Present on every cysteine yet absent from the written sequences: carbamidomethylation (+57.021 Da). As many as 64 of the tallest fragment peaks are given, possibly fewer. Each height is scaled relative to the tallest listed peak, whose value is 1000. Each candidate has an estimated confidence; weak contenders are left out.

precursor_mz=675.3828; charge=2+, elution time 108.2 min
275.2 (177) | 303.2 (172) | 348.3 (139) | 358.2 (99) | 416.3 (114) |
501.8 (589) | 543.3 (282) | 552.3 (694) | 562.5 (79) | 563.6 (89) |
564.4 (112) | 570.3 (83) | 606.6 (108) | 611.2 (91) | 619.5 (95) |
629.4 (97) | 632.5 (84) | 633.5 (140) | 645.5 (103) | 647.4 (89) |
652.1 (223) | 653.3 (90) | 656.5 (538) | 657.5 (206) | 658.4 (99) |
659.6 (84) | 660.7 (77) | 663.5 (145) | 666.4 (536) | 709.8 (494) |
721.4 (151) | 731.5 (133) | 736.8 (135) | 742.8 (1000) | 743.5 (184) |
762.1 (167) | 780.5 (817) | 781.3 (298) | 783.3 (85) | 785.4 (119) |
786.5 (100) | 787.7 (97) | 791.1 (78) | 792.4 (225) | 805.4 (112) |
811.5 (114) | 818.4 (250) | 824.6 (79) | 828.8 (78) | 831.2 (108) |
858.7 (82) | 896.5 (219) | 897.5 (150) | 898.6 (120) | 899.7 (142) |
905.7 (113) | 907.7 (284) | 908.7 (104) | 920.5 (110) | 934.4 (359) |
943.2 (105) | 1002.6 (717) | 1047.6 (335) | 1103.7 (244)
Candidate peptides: {"FVTPLAFQAISR": "90%"}
Modifications: none; Chemical formula: C64H100N16O16; Precursor mass error: +0.5 ppm; Source protein: Coenzyme A biosynthesis bifunctional protein CoaBC (coaBC, A0A0H3KCD1); Protein positions: 42-53; Protein's organism: Staphylococcus aureus; Residues the ladder does not order: F1-V2, F7-R12
Fragment ions:
- 348.3: b3
- 358.2: y3-NH3
- 501.8: y9++
- 552.3: y10++
- 629.4: b6
- 666.4: p-H2O++
- 721.4: y6
- 792.4: y7
- 905.7: y8
- 1002.6: y9
- 1103.7: y10

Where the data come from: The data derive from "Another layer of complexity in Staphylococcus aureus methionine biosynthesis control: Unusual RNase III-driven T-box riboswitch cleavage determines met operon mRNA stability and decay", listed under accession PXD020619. Taxonomy: Staphylococcus aureus subsp. aureus str. Newman. Cleaved with trypsin. The fragments were produced by CID. Low-resolution MS/MS; allow 0.5 m/z on fragment masses.